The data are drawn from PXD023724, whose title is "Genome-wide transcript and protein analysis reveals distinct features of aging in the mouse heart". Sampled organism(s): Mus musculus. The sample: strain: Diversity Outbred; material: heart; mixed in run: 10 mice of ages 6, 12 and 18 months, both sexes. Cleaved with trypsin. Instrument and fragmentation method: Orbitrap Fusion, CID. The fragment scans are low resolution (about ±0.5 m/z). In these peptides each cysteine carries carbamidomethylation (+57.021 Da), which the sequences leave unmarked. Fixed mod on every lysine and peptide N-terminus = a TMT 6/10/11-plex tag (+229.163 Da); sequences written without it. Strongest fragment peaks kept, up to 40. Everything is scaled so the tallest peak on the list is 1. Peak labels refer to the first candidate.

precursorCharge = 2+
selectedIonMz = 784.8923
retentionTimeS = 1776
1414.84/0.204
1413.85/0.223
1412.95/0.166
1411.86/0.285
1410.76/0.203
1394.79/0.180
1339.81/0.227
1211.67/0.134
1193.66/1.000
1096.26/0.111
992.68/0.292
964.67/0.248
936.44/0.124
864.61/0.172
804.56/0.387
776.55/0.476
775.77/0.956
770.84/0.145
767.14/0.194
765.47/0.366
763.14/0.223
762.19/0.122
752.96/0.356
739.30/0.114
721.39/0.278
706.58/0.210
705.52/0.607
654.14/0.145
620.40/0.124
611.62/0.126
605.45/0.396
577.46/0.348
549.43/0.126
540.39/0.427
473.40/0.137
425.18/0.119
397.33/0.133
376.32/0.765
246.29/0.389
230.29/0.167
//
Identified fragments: 376.32 [y1], 605.45 [y4], 765.47 [y5], 864.61 [y6], 992.68 [y7], 577.46 [b3], 705.52 [b4], 804.56 [b5], 964.67 [b6], 1193.66 [b9], 473.40 [y2-H2O], 549.43 [a3], 775.77 [parent-H2O^2], 706.58 [b4 isotope]
Best hit: SMEQVCGGDK - near certain
Mods: only the fixed ones | Elemental formula: C58[13C]8H111N15[15N]2O22S2 | Intensity explained: 53% | Backbone bonds with an ion: 5 of 9 | From protein: Atlastin-2 (Atl2, Q6PA06) | Protein positions: 397-406 | Protein's organism: Mus musculus | Observed mass: 1567.770 Da | Residues whose order the peaks leave open: S1-E3, G7-D9